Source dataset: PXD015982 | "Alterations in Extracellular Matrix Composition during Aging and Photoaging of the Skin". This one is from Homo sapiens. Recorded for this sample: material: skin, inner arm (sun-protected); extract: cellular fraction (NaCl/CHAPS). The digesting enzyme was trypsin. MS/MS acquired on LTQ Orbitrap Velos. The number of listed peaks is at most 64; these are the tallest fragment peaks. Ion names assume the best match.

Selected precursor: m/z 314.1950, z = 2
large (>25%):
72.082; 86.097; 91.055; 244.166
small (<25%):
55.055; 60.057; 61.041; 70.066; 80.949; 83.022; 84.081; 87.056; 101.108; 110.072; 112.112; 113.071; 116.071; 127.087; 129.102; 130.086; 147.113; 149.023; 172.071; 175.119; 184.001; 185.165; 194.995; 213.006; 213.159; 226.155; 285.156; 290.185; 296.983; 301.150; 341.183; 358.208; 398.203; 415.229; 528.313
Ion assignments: imm. V at 72.082; y2 at 244.166; imm. L/I at 86.097; imm. P at 70.066; y2-H2O at 226.155; y1 at 147.113; a2 at 129.102; y6 at 528.313; imm. K-NH3 at 84.081; y1-NH3 at 130.086; imm. K at 101.108; int. GGLG at 285.156
Candidates, best first: {"VGGLGPK": "doubtful"}
Measured neutral mass: 626.375 Da